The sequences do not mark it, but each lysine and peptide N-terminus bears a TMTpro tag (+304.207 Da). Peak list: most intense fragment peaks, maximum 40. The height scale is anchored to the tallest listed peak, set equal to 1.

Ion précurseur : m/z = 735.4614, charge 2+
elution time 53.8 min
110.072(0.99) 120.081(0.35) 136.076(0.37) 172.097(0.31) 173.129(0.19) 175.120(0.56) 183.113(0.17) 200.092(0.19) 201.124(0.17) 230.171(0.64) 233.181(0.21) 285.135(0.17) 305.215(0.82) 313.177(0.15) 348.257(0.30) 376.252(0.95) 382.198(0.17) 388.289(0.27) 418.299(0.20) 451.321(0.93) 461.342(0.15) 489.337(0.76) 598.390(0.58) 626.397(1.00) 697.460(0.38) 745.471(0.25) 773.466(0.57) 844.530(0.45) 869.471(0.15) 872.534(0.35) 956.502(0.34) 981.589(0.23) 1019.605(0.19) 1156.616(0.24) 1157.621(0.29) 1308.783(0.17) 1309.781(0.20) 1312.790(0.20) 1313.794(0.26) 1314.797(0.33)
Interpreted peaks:
b3	626.397
H immonium	110.072
b1	376.252
y1	451.321
tag ion	305.215
b2	489.337
y2	598.390
b4	773.466
y4	844.530
y3	697.460
F immonium	120.081
b5	872.534
a1	348.257
a4	745.471
y5	981.589
b6	1019.605
internal HF	285.135
a2	461.342
Candidate: ALHFVFK
ID confidence: 99%
Theoretical neutral mass: 1468.9052 Da
Precursor error: +2.1 ppm
Explained intensity: 62%
Bonds covered: 6 of 6
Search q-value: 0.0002
Species: Mus musculus
Precursor neutral mass: 1468.908 Da
Order taken from the database: none

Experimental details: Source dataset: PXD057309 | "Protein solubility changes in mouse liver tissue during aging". Sample species: Mus musculus. Conditions of this sample: run type: fraction series; material: liver; fraction: 22. Protease for the digest: trypsin. For these measurements the instrument was Orbitrap Exploris 480 and fragmentation was done by HCD.